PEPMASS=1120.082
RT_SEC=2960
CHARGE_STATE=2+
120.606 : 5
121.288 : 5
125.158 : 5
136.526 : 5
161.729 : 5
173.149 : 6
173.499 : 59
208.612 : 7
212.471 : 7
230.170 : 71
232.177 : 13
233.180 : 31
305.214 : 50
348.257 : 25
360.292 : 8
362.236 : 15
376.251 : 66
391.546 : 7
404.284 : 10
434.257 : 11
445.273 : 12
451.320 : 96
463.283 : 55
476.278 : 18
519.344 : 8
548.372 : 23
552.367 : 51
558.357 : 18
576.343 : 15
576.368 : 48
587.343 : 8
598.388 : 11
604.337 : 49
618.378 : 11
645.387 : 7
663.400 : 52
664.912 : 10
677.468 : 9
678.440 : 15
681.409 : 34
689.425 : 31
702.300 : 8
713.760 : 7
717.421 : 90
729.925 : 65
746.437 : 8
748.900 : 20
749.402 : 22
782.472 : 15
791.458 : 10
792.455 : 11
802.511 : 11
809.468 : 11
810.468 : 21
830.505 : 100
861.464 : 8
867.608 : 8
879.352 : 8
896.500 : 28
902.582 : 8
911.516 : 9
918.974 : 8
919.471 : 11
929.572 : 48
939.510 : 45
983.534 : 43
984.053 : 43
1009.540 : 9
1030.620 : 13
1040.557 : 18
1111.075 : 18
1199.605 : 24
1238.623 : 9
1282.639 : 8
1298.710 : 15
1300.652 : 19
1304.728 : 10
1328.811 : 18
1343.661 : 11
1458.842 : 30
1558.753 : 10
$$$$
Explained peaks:
305.214,cleaved tag
348.257,a1
376.251,b1
445.273,b2-H2O
451.320,y1
463.283,b2
548.372,a3
552.367,y2
558.357,b3-H2O
576.368,b3
645.387,b4-H2O
663.400,b4
681.409,y3
782.472,a5
791.458,y4-H2O
792.455,b5-H2O
809.468,y4
810.468,b5
896.500,y5
911.516,a6
939.510,b6
983.534,y6
1040.557,b7
1111.075,precursor-H2O++
1199.605,y8
1238.623,b9-H2O
1282.639,y9-H2O
1300.652,y9
1343.661,b10
1558.753,b12
Interpretation: (tmtpro)-ASLSFETSESSQETK(tmtpro)
P(correct): 0.99
Molecular formula: C83[13C]14H157N19[15N]4O36; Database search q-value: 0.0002; From protein: Inositol hexakisphosphate kinase 1 (Ip6k1, Q9ESM0); Position in protein: 136-150; Measured neutral mass: 2238.149 Da; Stretches of unproven order: S8-E9

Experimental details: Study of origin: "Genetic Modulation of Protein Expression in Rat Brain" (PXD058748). The sample was sourced from Rattus norvegicus. Experimental condition: material: whole brain. The digest was prepared with trypsin. Spectra from Orbitrap Fusion, fragmentation method HCD.